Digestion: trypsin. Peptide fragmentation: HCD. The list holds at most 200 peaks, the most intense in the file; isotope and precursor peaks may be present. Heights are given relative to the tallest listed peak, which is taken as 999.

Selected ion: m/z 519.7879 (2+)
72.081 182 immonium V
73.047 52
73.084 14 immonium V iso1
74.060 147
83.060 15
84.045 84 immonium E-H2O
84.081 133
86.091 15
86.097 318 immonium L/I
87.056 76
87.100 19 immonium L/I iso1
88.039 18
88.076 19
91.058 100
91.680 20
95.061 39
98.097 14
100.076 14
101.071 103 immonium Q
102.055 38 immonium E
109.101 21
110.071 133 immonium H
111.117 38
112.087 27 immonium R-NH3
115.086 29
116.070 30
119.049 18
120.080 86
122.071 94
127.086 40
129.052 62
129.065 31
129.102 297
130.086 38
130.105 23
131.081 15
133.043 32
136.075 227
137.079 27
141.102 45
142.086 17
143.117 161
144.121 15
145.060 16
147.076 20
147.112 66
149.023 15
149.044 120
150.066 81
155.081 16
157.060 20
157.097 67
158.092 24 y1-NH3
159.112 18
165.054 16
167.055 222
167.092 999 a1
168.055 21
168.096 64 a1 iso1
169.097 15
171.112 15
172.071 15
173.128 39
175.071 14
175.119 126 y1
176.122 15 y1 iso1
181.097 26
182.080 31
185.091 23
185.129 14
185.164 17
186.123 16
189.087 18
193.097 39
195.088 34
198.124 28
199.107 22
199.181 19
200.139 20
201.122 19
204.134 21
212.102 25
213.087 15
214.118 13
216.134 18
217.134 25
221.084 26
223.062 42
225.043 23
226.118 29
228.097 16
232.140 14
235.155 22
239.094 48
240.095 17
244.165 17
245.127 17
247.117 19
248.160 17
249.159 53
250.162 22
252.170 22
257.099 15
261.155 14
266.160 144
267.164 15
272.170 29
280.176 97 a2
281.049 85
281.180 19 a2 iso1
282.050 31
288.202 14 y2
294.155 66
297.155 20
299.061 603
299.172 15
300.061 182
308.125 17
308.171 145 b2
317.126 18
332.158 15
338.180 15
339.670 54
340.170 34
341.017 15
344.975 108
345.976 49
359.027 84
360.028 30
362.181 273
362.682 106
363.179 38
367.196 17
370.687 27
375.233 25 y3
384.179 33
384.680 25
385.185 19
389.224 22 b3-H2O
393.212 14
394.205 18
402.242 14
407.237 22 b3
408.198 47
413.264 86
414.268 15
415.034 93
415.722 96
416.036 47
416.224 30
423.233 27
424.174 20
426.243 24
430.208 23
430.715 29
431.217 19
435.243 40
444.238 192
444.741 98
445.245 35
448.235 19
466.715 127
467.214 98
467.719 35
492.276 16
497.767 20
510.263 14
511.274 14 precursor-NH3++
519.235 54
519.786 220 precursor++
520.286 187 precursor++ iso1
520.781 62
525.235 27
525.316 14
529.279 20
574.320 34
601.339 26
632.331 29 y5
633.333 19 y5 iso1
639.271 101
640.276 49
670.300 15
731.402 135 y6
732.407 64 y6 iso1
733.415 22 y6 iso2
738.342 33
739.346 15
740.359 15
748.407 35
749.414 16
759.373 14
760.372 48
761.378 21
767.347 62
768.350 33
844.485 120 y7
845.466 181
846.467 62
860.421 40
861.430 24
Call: H[Carbamidomethyl]LVQESLR (25%); else [Carbamidomethyl]-HLVQESLR (15%); else another sequence or form (60%)
The fragments leave the site open.
Measured neutral mass: 1037.561 Da